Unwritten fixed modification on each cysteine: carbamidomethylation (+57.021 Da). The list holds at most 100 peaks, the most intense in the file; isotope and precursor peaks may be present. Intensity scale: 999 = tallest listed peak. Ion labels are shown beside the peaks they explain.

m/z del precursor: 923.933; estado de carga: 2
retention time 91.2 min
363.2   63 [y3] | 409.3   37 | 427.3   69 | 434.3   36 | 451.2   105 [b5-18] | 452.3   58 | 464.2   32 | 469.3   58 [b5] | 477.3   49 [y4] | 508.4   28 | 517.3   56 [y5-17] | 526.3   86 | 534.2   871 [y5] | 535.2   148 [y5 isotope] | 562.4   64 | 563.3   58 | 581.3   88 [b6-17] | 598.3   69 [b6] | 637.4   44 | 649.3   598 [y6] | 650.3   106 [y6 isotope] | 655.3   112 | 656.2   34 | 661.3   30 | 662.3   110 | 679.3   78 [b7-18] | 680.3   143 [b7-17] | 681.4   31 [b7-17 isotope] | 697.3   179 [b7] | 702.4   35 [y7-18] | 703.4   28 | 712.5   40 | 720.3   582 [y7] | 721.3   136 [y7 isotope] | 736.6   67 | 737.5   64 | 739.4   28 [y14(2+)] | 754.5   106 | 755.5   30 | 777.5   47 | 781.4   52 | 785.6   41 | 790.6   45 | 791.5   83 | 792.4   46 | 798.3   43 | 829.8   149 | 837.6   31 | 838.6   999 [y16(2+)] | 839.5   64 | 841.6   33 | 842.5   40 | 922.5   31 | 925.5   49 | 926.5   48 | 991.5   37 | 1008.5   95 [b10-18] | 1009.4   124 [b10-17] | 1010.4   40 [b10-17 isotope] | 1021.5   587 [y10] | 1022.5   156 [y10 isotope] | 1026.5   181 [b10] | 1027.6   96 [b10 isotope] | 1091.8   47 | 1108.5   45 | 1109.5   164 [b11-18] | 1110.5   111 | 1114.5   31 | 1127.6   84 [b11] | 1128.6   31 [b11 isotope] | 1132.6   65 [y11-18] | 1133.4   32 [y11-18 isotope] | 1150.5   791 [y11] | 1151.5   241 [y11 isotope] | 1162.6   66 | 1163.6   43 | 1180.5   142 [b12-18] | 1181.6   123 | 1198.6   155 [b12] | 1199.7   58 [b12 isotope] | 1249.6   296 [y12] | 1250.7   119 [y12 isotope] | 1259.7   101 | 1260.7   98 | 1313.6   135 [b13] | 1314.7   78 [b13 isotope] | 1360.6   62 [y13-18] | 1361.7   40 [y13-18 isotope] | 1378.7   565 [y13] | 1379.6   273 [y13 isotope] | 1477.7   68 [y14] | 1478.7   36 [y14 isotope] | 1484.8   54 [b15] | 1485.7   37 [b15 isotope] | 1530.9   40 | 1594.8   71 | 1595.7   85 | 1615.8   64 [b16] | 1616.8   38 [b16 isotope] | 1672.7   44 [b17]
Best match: GNPTVEVEVTTADGNMGR (prob. 99%)
PTMs: none; Share of listed intensity explained: 77%; Organism: Bdellovibrio bacteriovorus; Residues whose order the peaks leave open: G1-N2, P3-T4, V9-T10

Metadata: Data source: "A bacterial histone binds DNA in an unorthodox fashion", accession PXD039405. The sample: organism: Bdellovibrio bacteriovorus; material: cells; extract: sucrose gradient top fraction (soluble cytosolic proteins); method: LTQ Orbitrap Velos, CID, 120 min stepped gradient. The protease here was trypsin. The method of fragmentation was CID. Expect fragment mass errors of up to 0.5 m/z.